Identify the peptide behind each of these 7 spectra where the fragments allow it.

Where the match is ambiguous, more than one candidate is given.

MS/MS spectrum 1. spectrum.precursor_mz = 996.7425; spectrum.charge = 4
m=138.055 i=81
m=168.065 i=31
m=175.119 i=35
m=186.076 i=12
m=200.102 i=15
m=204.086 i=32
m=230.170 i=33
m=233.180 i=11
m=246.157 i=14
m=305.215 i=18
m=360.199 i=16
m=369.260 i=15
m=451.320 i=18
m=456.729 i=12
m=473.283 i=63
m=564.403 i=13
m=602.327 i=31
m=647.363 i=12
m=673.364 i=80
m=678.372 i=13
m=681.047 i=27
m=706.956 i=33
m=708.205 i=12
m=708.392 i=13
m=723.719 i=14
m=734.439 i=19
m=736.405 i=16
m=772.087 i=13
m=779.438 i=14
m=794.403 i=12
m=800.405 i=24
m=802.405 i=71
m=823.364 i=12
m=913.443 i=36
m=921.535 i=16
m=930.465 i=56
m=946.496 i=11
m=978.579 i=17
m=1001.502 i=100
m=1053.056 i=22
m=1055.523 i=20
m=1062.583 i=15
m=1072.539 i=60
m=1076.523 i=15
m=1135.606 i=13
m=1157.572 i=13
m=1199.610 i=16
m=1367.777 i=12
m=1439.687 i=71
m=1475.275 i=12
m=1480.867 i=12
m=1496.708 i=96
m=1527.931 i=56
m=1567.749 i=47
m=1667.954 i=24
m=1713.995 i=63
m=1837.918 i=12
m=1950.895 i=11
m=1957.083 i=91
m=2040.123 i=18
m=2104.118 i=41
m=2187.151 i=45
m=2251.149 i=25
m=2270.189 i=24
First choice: (tmtpro)-K(tmtpro)K(tmtpro)QDDADQDMMMAGM(ox)ASQAAQEAELNAR via the M+1 peak
P(correct): 30%
Other contenders: (tmtpro)-K(tmtpro)K(tmtpro)QDDADQDMMM(ox)AGMASQAAQEAELNAR via the M+1 peak (prob. 20%); (tmtpro)-K(tmtpro)K(tmtpro)QDDADQDMM(ox)MAGMASQAAQEAELNAR via the M+1 peak (prob. 20%); (tmtpro)-K(tmtpro)K(tmtpro)QDDADQDM(ox)MMAGMASQAAQEAELNAR via the M+1 peak (prob. 15%)
Organism: Mus musculus
Peak assignments for the first candidate: 175.119 y1, 200.102 QA internal, 246.157 y2, 305.215 whole tag, 360.199 y3, 369.260 b1++, 456.729 y8-H2O++, 473.283 y4, 602.327 y5, 673.364 y6, 706.956 b4++, 802.405 y7, 913.443 y8-NH3, 921.535 b8++, 930.465 y8, 1001.502 y9, 1072.539 y10, 1527.931 b5, 1713.995 b7, 1957.083 b9

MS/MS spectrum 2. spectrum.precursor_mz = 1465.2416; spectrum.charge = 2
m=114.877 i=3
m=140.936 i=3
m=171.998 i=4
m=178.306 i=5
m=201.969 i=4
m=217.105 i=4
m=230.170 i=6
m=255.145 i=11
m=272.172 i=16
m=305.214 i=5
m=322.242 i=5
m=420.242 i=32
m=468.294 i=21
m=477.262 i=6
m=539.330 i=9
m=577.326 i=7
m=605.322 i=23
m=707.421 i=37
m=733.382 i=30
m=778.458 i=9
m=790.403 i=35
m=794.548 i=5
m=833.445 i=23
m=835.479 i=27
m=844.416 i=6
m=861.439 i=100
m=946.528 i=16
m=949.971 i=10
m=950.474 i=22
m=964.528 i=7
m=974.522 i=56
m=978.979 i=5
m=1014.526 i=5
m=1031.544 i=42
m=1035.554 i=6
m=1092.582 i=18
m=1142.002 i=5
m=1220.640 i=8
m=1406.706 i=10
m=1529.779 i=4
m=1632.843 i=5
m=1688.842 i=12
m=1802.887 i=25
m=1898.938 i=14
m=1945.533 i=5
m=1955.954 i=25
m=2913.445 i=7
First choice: (tmtpro)-DGQQGAIGPP(ox)GPQGEQGAEGAPAAPVPR
P(correct): 70%
Other contenders: nothing close
Peak assignments: 255.145 y2-NH3, 272.172 y2, 305.214 whole tag, 420.242 b1, 468.294 y4, 477.262 b2, 539.330 y5, 577.326 a3, 605.322 b3, 707.421 y7, 733.382 b4, 778.458 y8, 790.403 b5, 833.445 a6, 835.479 y9, 844.416 b6-NH3, 861.439 b6, 946.528 a7, 949.971 y20++, 950.474 y20++ iso1, 964.528 y10, 974.522 b7, 1014.526 b8-NH3, 1031.544 b8, 1035.554 y11, 1092.582 y12, 1220.640 y13, 1406.706 y15, 1688.842 y18, 1898.938 y20, 1955.954 y21

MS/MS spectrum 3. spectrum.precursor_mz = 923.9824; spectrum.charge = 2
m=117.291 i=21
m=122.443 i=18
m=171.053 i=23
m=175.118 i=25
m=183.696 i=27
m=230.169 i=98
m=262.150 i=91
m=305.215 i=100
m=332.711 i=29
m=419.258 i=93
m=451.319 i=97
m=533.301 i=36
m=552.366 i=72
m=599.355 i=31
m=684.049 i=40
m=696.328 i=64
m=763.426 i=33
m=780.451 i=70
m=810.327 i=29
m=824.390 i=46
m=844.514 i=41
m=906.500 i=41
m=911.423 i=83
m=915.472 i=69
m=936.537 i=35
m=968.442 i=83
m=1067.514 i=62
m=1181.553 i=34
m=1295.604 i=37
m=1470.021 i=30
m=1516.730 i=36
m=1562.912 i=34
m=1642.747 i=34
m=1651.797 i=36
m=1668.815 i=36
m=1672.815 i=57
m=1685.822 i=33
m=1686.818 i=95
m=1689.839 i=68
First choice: (tmtpro)-NNM(diox)QSGVNNTK(tmtpro)
P(correct): 90%
Other contenders: nothing close
Calculated mass: 1845.9500 Da | Share of listed intensity explained: 51% | Organism: Mus musculus
Peak assignments: 305.215 whole tag, 419.258 b1, 451.319 y1, 533.301 b2, 552.366 y2, 696.328 b3, 763.426 y4-NH3, 780.451 y4, 824.390 b4, 911.423 b5, 915.472 precursor-NH3++, 936.537 y6, 968.442 b6, 1067.514 b7, 1181.553 b8, 1295.604 b9

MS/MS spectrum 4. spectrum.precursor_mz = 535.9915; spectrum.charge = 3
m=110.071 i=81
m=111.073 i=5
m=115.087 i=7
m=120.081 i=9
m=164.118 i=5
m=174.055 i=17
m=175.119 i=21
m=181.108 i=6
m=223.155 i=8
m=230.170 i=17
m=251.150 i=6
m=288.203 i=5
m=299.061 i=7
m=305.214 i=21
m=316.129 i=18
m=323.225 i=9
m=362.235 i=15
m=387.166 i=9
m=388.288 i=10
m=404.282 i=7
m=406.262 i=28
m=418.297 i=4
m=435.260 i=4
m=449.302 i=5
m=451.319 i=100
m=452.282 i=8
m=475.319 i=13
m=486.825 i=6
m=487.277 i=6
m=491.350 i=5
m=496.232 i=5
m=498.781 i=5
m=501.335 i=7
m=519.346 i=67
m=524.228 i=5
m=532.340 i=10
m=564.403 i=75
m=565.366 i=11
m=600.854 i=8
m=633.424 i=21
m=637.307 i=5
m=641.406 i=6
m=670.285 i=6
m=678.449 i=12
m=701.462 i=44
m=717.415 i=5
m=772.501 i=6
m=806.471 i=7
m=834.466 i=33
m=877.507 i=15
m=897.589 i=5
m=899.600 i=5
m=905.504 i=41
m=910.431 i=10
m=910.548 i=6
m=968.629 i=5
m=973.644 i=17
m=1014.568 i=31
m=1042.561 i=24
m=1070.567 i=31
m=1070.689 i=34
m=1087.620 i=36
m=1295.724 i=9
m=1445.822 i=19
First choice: (tmtpro)-TLPW(diox)AHLK(tmtpro)
P(correct): 90%
Other contenders: nothing close
Calculated mass: 1604.9536 Da | Share of listed intensity explained: 64% | Organism: Mus musculus
Peak assignments: 110.071 imm(H), 111.073 imm(H) iso1, 223.155 HL-CO internal, 251.150 HL internal, 305.214 whole tag, 316.129 PW(diox) internal, 387.166 PW(diox)A internal, 406.262 b1, 451.319 y1, 487.277 y5-NH3++, 491.350 a2, 501.335 b2-H2O, 519.346 b2, 524.228 PW(diox)AH internal, 564.403 y2, 600.854 y7++, 637.307 PW(diox)AHL internal, 701.462 y3, 772.501 y4, 806.471 a4, 834.466 b4, 877.507 a5, 905.504 b5, 1014.568 a6, 1042.561 b6, 1087.620 y6

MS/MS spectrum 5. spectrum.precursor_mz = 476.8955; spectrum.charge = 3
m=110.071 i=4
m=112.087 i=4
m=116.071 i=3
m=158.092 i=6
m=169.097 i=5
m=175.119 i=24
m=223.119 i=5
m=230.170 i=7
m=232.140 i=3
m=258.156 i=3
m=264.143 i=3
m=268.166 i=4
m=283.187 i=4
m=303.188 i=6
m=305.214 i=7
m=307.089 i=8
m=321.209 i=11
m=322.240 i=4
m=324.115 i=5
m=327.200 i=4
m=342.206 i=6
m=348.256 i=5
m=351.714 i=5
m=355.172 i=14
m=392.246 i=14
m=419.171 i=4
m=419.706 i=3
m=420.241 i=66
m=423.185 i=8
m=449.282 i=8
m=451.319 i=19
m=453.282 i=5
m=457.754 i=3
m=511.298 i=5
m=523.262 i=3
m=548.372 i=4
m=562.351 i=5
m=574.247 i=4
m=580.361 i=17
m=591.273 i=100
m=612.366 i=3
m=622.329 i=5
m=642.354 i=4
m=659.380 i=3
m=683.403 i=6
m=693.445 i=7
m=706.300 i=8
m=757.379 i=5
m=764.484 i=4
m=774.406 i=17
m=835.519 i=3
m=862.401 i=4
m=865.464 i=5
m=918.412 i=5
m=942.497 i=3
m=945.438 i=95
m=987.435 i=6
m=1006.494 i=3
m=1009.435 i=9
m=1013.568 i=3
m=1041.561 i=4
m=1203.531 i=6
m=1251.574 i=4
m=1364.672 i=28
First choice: [+304.2071]-DM[+15.9949]RDPAVC[+45.9877]R
P(correct): 90%
Other contenders: nothing close
Organism: Mus musculus
Peak assignments: 112.087 imm(R-NH3), 158.092 y1-NH3, 169.097 PA internal, 175.119 y1, 268.166 PAV internal, 305.214 whole tag, 307.089 y2-NH3, 324.115 y2, 392.246 a1, 419.171 M[+15.9949]RD internal, 419.706 b4++, 420.241 b1, 423.185 y3, 574.247 y5-NH3, 591.273 y5, 659.380 b3-CH4SO, 706.300 y6, 774.406 b4-CH4SO, 862.401 y7, 942.497 b6-CH4SO, 945.438 y8-CH4SO, 1006.494 b6, 1009.435 y8, 1041.561 b7-CH4SO

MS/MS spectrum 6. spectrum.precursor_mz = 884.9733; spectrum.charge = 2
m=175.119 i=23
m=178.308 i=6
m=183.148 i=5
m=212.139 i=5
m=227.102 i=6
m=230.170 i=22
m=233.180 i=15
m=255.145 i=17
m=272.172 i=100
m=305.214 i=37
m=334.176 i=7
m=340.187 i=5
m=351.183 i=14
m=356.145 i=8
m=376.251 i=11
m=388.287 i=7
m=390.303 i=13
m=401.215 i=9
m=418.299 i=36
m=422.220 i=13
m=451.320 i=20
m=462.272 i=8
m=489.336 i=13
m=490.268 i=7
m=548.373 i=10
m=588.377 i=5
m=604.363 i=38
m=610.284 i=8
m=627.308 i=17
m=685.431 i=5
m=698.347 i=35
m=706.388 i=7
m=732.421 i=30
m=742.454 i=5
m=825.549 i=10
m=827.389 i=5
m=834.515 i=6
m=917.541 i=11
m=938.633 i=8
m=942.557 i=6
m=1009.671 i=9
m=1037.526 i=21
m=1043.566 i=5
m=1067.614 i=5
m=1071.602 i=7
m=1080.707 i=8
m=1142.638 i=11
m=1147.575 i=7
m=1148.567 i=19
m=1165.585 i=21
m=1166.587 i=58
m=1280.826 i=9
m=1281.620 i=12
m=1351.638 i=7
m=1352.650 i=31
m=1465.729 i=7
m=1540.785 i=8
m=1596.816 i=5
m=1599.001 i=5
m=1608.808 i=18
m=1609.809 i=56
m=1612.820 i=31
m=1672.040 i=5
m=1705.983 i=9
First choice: (tmtpro)-LADQPIEAPEEPR
P(correct): 99%
Other contenders: nothing close
Calculated mass: 1767.9328 Da | Share of listed intensity explained: 51%
Peak assignments: 175.119 y1, 227.102 PE internal, 255.145 y2-NH3, 272.172 y2, 305.214 whole tag, 340.187 PIE internal, 356.145 PEE internal, 390.303 a1, 401.215 y3, 418.299 b1, 489.336 b2, 604.363 b3, 610.284 y5-NH3, 627.308 y5, 698.347 y6, 732.421 b4, 827.389 y7, 942.557 b6, 1037.526 y9, 1071.602 b7, 1142.638 b8, 1147.575 y10-H2O, 1148.567 y10-NH3, 1165.585 y10, 1351.638 y12

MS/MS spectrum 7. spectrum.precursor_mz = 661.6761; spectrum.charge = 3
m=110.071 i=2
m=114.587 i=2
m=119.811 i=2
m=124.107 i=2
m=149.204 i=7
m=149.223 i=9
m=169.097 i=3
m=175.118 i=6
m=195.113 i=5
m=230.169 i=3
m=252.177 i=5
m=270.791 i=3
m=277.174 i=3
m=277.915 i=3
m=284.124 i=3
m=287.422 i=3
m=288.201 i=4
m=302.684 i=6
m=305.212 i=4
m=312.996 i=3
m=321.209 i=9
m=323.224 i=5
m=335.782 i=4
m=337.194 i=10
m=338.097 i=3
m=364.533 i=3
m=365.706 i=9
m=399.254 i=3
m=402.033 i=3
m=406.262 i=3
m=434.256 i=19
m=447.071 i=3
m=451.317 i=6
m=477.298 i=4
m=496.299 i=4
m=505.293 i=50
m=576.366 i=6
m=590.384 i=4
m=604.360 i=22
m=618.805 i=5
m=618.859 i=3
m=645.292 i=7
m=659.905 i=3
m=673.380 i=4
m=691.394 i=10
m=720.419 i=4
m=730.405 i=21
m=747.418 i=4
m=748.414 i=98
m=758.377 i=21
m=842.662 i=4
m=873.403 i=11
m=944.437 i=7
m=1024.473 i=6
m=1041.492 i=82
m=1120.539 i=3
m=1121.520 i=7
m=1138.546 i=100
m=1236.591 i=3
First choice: [+304.2071]-EAVSGPPPADLC[+45.9877]HALR
P(correct): 90%
Other contenders: nothing close
Organism: Mus musculus
Peak assignments: 110.071 imm(H), 169.097 PA internal, 175.118 y1, 195.113 PP internal, 284.124 PAD internal, 288.201 y2, 305.212 whole tag, 406.262 a1, 434.256 b1, 477.298 a2, 496.299 y4, 505.293 b2, 576.366 a3, 604.360 b3, 645.292 y5, 673.380 b4-H2O, 691.394 b4, 720.419 a5, 730.405 b5-H2O, 748.414 b5, 758.377 y6, 873.403 y7, 944.437 y8, 1024.473 y9-NH3, 1041.492 y9, 1120.539 y10-H2O, 1121.520 y10-NH3, 1138.546 y10

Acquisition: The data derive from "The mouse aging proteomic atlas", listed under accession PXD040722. The sample analysed here came from Mus musculus. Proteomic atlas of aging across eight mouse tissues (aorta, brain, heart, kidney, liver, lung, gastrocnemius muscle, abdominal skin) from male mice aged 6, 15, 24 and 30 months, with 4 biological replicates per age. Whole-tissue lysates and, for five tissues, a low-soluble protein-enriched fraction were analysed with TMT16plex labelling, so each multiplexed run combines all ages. Protease for the digest: trypsin. MS/MS acquired on Orbitrap Fusion Lumos.